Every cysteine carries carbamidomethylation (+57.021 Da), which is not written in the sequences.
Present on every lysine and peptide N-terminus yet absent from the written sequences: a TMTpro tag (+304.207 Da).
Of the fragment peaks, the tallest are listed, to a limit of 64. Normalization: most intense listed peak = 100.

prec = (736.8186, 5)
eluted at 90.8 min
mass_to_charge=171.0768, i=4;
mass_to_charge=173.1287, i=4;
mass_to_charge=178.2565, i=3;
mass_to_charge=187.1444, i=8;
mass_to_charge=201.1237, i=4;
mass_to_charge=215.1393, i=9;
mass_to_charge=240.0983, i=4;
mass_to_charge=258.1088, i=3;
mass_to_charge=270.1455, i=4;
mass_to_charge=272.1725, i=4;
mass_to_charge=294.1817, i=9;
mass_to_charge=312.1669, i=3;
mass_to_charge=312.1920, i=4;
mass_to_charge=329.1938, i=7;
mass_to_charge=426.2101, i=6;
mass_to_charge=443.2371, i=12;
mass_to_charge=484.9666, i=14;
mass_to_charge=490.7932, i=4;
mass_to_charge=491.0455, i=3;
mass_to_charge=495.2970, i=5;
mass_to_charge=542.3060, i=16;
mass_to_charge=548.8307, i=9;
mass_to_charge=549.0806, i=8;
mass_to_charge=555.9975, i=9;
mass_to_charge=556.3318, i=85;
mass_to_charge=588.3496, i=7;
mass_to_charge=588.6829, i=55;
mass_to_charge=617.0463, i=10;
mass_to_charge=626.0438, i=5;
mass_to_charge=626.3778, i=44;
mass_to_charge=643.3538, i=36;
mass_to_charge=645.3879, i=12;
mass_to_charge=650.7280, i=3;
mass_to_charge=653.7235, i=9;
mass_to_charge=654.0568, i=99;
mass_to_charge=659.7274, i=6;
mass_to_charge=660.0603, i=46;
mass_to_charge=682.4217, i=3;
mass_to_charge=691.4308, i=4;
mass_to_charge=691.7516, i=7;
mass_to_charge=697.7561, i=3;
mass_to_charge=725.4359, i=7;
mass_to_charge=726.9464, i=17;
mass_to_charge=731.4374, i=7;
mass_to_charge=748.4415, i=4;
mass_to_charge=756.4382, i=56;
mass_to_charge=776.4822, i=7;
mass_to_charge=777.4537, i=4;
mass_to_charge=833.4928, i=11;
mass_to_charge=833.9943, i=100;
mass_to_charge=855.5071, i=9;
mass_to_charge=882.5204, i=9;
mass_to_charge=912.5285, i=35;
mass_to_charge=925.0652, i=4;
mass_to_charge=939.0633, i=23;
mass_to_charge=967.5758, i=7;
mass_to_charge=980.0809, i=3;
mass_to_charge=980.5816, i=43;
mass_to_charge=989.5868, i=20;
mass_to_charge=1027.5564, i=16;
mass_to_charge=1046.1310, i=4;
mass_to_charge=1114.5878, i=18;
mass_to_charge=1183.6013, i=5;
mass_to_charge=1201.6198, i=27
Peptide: KYRIPADVDPLTITSSLSSDGVLTVNGPR
Confidence: 99%
Mods: only the fixed ones | Elemental formula: C150[13C]14H273N39[15N]4O51 | Matched intensity: 74% | Cleavages seen: 19 of 28 | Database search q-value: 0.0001 | Protein's organism: Mus musculus | Precursor neutral mass: 3679.057 Da | Order taken from the database: K1-D7, S15-L17, P28-R29
Peak assignments: 272.1725: y2, 329.1938: y3, 443.2371: y4, 542.3060: y5, 643.3538: y6, 756.4382: y7, 855.5071: y8, 912.5285: y9, 1027.5564: y10, 1114.5878: y11, 1201.6198: y12, 726.9464: b7²⁺, 484.9666: b7³⁺, 776.4822: b8²⁺, 833.9943: b9²⁺, 556.3318: b9³⁺, 882.5204: b10²⁺, 588.6829: b10³⁺, 939.0633: b11²⁺, 626.3778: b11³⁺, 989.5868: b12²⁺, 660.0603: b12³⁺, 1046.1310: b13²⁺, 697.7561: b13³⁺, 731.4374: b14³⁺, 312.1669: y3-NH3, 426.2101: y4-NH3, 1183.6013: y12-H2O, 980.5816: b12-H2O²⁺, 173.1287: int SL-CO, 187.1444: int LT-CO, 201.1237: int SL, 215.1393: int LT, 294.1817: int PLT-H2O, 312.1920: int PLT

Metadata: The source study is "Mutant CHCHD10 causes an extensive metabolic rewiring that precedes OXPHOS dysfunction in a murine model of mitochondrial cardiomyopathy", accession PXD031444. The analysed material came from Mus musculus. Experimental condition: material: heart. The digesting enzyme was trypsin. Run on Orbitrap Fusion Lumos, fragmented with HCD.